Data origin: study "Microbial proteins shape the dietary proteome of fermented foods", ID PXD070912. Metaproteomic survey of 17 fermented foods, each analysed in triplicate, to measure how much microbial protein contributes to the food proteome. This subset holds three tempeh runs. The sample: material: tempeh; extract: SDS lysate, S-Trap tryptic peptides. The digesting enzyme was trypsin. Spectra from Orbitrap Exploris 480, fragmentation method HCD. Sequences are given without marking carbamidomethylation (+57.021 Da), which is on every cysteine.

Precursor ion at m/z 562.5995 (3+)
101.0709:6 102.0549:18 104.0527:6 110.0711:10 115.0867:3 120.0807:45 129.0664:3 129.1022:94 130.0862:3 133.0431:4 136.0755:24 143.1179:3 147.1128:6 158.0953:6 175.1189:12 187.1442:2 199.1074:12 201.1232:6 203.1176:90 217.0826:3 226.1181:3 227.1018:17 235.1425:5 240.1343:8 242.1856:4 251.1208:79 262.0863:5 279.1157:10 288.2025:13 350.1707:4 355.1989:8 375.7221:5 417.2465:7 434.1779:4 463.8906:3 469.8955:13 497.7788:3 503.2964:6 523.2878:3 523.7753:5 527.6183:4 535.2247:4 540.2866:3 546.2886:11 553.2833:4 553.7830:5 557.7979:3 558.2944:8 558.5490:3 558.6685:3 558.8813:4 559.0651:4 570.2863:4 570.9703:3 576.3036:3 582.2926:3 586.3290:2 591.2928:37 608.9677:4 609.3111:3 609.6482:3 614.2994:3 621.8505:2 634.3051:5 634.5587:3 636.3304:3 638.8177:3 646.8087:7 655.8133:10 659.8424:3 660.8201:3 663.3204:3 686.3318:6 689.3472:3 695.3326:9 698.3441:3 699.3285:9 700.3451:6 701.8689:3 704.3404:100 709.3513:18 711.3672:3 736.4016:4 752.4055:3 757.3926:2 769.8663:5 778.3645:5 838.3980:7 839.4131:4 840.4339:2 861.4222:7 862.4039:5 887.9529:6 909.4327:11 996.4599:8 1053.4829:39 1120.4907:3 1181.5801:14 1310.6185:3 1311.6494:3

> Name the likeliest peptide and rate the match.
1. FMPEKGSAEYEELR, 99%

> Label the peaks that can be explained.
102.05 -> imm(E), 104.05 -> imm(M), 120.08 -> imm(F), 136.08 -> imm(Y), 175.12 -> y1, 199.11 -> int(PE-28), 227.10 -> int(PE), 251.12 -> a2, 279.12 -> b2, 288.20 -> y2, 355.20 -> int(PEK), 417.25 -> y3, 469.90 -> y12^3, 546.29 -> y4, 570.29 -> int(PEKGSA), 582.29 -> y10-18^2, 591.29 -> y10^2, 646.81 -> y11-18^2, 655.81 -> y11^2, 695.33 -> y12-18^2, 704.34 -> y12^2, 709.35 -> y5, 769.87 -> y13^2, 838.40 -> y6, 909.43 -> y7, 996.46 -> y8, 1053.48 -> y9, 1181.58 -> y10, 1310.62 -> y11